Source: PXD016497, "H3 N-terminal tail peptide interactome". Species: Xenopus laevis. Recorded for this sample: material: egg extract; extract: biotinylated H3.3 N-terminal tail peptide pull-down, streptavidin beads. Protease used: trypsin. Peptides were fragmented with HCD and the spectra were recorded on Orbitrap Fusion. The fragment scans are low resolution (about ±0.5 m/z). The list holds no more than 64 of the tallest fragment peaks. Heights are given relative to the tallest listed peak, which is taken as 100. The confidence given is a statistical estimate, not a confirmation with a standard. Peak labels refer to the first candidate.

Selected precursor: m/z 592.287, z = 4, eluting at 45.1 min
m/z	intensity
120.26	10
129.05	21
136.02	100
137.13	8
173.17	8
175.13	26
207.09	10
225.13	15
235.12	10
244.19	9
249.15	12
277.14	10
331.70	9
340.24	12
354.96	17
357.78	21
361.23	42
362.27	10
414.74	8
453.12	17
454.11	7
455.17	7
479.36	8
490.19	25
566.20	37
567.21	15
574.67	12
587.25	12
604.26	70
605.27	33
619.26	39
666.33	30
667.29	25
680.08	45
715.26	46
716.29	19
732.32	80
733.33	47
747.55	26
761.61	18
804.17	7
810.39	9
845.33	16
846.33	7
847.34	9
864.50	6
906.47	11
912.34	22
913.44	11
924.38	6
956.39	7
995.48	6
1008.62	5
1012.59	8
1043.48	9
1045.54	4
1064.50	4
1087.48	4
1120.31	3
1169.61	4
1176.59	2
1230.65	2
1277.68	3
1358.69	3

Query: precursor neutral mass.
Mass (neutral) 2365.119 Da, computed as (m/z − 1.00728) × 4.

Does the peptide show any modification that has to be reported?
No.

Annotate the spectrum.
[(175.13, "y1"), (361.23, "y3"), (490.19, "y4"), (604.26, "y5"), (732.32, "y6"), (845.33, "y7"), (1008.62, "y8"), (225.13, "b2"), (340.24, "b3"), (453.12, "b4"), (566.20, "b5"), (924.38, "b8"), (995.48, "b9"), (1358.69, "b12"), (680.08, "b12^2+"), (761.61, "b13^2+"), (587.25, "y5-NH3"), (207.09, "b2-H2O"), (906.47, "b8-H2O"), (1064.50, "b10-H2O"), (1087.48, "b19-H2O^2+"), (120.26, "immonium F"), (136.02, "immonium Y"), (362.27, "y3 iso1"), (454.11, "b4 iso1"), (567.21, "b5 iso1"), (605.27, "y5 iso1"), (733.33, "y6 iso1"), (846.33, "y7 iso1")]

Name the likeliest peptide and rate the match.
1) HSDLITKEASFEYLQNEGER | 0.99

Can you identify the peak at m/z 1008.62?
The identity of the m/z 1008.62 peak is y8: the last 8 residues (YLQNEGER), charge 1+.

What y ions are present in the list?
y1, y3, y4, y5, y6, y7 and y8.

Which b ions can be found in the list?
b2, b3, b4, b5, b8, b9, b12 and b13.

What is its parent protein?
acetyl-CoA carboxylase (LOC108715603, A0A1L8HZX3), residues 1516 to 1535.